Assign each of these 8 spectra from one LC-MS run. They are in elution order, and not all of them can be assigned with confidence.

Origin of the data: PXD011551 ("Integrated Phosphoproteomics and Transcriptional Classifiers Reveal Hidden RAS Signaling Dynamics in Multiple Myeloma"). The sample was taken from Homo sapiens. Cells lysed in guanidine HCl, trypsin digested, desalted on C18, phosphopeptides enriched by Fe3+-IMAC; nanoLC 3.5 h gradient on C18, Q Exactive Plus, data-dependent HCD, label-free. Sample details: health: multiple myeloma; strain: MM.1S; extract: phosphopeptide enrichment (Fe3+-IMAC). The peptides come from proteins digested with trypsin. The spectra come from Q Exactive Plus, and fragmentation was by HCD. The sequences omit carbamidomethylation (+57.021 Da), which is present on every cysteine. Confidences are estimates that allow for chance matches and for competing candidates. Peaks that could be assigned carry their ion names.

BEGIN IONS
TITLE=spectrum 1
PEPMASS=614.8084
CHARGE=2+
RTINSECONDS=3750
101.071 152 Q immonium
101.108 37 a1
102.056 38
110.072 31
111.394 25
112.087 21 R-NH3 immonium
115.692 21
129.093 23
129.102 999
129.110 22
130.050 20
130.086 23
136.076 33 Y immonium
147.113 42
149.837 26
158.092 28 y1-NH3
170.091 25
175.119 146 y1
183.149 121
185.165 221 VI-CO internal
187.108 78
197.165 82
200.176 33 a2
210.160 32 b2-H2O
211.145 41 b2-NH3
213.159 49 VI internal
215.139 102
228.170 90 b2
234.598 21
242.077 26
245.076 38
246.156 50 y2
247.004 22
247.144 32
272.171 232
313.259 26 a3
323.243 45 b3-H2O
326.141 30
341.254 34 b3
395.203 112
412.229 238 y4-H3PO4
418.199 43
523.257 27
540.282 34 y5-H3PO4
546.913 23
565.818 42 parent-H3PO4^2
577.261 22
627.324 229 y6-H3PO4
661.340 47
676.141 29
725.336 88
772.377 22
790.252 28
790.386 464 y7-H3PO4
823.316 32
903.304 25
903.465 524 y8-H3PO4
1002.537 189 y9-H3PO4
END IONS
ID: KVIYSQPS(ph)AR
Estimated probability: 80%
Other candidates: KVIYS(ph)QPSAR (prob. 20%)
Localization is not certain.
Source protein: Junctional adhesion molecule A (F11R, Q9Y624)

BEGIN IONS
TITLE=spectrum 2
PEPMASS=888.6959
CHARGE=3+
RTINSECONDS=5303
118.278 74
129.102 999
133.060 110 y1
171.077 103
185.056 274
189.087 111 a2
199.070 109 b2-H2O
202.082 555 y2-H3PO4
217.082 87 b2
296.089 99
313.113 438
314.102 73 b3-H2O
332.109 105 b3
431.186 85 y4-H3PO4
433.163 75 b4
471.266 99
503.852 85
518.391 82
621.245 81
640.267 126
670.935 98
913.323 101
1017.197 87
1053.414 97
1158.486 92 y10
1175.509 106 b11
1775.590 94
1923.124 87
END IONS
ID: ESDTKNEVNGTSEDIKSEGDTQS(ph)N
Estimated probability: 50%
Other candidates: ESDTKNEVNGTS(ph)EDIKSEGDTQSN (prob. 15%); ESDTKNEVNGTSEDIKS(ph)EGDTQSN (prob. 10%); ESDTKNEVNGTSEDIKSEGDT(ph)QSN (prob. 5%); something unlisted (prob. 20%)
Localization is not certain.

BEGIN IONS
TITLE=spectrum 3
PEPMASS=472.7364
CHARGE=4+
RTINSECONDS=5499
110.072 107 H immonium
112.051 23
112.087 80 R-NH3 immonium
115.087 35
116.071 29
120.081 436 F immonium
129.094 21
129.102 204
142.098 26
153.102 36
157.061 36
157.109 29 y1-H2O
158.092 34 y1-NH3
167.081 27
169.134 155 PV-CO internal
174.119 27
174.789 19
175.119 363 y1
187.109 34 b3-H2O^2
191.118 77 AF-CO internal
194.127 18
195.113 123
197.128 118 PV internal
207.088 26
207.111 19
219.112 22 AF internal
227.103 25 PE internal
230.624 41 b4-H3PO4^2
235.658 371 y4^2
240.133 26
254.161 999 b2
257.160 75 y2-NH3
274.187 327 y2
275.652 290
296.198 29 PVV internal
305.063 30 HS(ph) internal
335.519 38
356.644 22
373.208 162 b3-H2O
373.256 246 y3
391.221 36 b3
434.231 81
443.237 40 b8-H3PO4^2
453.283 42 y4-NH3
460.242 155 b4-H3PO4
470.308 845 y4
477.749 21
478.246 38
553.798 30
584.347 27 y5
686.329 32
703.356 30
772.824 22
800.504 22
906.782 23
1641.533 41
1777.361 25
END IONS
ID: RPHS(ph)PEKAFSSNPVVR
Estimated probability: 99%
Mods: phosphorylation on S4 | Source protein: Nuclear cap-binding protein subunit 3 (NCBP3, Q53F19)

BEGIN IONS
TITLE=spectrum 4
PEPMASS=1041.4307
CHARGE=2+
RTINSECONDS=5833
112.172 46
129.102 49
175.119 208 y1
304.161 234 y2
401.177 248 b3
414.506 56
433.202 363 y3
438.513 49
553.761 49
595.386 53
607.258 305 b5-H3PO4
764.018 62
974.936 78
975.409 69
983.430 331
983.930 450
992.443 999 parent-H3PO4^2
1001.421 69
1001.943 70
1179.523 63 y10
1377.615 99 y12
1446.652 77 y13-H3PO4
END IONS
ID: ERDHS(ph)PTPSVFNSDEER
Estimated probability: 85%
Other candidates: something unlisted (prob. 15%)
Mods: phosphorylation on S5 | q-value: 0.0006 | Source protein: Pre-mRNA 3'-end-processing factor FIP1 (FIP1L1, Q6UN15)

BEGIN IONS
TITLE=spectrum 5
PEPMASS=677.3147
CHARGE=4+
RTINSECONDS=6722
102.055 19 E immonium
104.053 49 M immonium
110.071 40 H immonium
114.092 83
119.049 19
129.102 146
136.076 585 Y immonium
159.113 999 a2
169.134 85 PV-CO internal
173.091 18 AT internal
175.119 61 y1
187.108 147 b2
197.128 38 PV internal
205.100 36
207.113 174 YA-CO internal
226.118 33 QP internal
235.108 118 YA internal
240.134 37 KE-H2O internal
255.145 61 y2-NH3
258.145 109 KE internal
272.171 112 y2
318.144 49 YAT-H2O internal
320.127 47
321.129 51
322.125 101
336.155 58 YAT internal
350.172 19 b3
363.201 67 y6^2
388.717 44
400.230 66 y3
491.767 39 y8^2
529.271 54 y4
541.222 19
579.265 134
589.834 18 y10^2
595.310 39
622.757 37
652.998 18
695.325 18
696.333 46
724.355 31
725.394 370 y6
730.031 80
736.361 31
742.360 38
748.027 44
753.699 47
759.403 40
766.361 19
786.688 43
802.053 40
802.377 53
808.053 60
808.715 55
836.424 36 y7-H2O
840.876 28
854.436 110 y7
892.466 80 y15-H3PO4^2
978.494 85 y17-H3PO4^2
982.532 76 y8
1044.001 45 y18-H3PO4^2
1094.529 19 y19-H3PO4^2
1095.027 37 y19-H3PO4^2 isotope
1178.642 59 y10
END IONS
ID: SVYATMGDHENRS(ph)PVKEPVEQPR
Estimated probability: 99%
Mods: phosphorylation on S13 | Source protein: Msx2-interacting protein (SPEN, Q96T58)

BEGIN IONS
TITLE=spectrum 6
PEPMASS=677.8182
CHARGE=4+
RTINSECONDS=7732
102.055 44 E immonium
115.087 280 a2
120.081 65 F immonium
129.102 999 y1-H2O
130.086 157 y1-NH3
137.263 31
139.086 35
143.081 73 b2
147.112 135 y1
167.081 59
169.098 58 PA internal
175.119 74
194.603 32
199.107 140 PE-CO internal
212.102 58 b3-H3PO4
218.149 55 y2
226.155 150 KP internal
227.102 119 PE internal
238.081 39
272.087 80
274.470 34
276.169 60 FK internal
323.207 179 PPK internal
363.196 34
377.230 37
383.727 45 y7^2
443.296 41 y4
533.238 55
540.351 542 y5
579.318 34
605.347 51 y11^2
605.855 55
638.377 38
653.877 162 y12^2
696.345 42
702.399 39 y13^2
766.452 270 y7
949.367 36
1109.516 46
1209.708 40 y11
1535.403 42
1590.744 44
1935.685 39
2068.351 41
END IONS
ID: AAS(ph)SDQLRDNS(ph)PPPAFKPEPPKAK
Estimated probability: 60%
Other candidates: AASS(ph)DQLRDNS(ph)PPPAFKPEPPKAK (prob. 20%); AAS(ph)S(ph)DQLRDNSPPPAFKPEPPKAK (prob. 5%)
Localization is not certain.
Source protein: Tight junction protein 2 (TJP2, Q9UDY2)

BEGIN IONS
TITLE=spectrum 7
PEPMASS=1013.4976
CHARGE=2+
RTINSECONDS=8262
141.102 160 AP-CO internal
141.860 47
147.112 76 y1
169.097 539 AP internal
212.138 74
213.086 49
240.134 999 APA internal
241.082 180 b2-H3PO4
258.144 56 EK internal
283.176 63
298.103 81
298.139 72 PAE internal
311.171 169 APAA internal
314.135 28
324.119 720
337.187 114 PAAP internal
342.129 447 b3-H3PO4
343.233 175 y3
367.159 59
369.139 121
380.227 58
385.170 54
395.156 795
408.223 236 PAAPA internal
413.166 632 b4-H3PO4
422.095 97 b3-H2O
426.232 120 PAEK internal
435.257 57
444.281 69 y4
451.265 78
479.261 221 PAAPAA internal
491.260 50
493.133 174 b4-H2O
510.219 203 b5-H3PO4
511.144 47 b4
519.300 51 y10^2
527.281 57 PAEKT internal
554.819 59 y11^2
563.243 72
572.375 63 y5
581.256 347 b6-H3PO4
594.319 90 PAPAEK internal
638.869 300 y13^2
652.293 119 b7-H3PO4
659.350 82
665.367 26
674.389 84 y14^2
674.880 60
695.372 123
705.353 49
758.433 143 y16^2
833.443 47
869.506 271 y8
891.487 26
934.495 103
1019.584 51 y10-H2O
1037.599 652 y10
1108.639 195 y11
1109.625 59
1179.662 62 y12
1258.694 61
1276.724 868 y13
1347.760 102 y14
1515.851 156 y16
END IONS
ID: (ac)-S(ph)ETAPAAPAAPAPAEKTPVK
Estimated probability: 95%
Mods: acetylation on the N-terminus and phosphorylation on S1 | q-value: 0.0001 | Source protein: Histone H1.4 (H1-4, P10412)

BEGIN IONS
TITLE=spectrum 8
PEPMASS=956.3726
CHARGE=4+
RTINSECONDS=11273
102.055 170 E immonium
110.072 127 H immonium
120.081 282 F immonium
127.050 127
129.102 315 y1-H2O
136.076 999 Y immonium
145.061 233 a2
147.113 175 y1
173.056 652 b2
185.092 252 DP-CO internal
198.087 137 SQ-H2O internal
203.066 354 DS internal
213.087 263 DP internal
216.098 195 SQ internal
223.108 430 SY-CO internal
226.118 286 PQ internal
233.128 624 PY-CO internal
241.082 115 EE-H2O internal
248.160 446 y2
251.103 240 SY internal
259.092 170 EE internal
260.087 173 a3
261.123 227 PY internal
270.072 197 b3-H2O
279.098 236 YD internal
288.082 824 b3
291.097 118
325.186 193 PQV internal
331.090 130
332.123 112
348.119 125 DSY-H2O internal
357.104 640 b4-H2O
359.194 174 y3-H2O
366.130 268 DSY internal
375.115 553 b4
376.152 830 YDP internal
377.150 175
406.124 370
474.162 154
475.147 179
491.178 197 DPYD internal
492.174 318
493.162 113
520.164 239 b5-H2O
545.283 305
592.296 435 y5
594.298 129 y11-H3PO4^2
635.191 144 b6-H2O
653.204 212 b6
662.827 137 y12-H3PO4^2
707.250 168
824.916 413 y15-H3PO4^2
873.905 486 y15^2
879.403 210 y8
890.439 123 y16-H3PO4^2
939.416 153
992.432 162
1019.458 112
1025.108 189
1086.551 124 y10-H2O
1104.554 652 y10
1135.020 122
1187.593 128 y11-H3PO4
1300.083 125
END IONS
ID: DGDSYDPYDFS(ph)DTEEEMPQVHT(ph)PKTADSQETK
Estimated probability: 40%
Other candidates: DGDSYDPY(ph)DFSDTEEEMPQVHT(ph)PKTADSQETK (prob. 25%); DGDSYDPYDFSDT(ph)EEEMPQVHT(ph)PKTADSQETK (prob. 20%)
Localization is not certain.
Source protein: DNA replication licensing factor MCM3 (MCM3, P25205)